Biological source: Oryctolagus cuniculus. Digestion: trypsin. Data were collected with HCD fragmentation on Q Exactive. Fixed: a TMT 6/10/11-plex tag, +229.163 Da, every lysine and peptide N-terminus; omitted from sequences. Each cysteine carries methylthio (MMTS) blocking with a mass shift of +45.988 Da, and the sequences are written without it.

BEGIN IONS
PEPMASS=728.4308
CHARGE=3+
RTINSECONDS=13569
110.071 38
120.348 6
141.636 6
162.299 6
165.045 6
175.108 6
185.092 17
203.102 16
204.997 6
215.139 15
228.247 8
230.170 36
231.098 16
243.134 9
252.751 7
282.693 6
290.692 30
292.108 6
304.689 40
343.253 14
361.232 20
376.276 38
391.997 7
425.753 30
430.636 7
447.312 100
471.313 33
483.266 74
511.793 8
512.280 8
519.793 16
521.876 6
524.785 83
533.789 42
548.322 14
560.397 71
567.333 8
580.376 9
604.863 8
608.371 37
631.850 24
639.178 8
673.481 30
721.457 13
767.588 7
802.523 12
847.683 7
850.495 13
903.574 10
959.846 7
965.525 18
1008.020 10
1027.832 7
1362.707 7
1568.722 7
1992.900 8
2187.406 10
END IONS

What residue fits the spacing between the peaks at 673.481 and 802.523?
The peaks are 129.042 apart, matching glutamate (E) with residue mass 129.043.

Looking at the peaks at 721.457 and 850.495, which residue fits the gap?
The observed gap, 129.038, agrees with the residue mass of glutamate (E), 129.043.

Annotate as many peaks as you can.
376.28,y1 +K
447.31,y2 +A
560.40,y3 +I
673.48,y4 +L
802.52,y5 +E
903.57,y6 +T
343.25,b1 +L
471.31,b2 +Q
608.37,b3 +H
304.69,b3++
721.46,b4 +L
361.23,b4++
850.50,b5 +E
425.75,b5++
965.53,b6 +D
483.27,b6++
533.79,b7++ +T
524.79,b7-H2O++
631.85,b9-H2O++
580.38,a3
175.11,int TT-CO
185.09,int TT-H2O
203.10,int TT
215.14,int TL
231.10,int TE
243.13,int LE
110.07,Imm-H
230.17,whole tag

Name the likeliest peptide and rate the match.
LQHLEDTLTTELIAK
Est. probability: 99%

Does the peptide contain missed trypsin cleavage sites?
Zero.